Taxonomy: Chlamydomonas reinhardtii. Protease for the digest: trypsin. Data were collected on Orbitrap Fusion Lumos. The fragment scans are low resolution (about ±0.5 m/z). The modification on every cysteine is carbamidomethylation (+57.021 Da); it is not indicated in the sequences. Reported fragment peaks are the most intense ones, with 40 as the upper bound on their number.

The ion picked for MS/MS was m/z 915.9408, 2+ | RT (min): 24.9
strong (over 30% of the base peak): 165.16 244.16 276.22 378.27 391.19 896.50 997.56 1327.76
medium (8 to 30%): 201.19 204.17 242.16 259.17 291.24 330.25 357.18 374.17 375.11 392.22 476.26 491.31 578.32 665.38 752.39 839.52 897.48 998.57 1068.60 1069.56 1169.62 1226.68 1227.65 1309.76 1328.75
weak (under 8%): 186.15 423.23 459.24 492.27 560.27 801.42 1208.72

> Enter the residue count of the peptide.
The peptide has 19 residues.

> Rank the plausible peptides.
FQDITGTATGSSSSISSGK
Match confidence: 0.99
Next best: none

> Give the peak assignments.
391.19 is b3 | 378.27 is y4 | 276.22 is b2 | 997.56 is y11 | 896.50 is y10 | 1327.76 is y15 | 1226.68 is y14 | 578.32 is y6 | 1068.60 is y12 | 374.17 is b3-NH3 | 392.22 is b3 iso1 | 491.31 is y5 | 665.38 is y7 | 752.39 is y8 | 291.24 is y3 | 259.17 is b2-NH3 | 1227.65 is y14 iso1 | 1328.75 is y15 iso1 | 839.52 is y9 | 476.26 is a4 | 204.17 is y2 | 1169.62 is y13 | 897.48 is y10 iso1 | 998.57 is y11 iso1 | 1069.56 is y12 iso1 | 1309.76 is y15-H2O | 492.27 is y5 iso1 | 1208.72 is y14-H2O | 186.15 is y2-H2O | 560.27 is y6-H2O

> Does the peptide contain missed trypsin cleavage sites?
There are none.

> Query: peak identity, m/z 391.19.
Identity of m/z 391.19: b3 - the first 3 residues (FQD), charge 1+.

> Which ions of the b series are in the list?
b2 and b3.

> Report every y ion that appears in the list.
y2, y3, y4, y5, y6, y7, y8, y9, y10, y11, y12, y13, y14 and y15.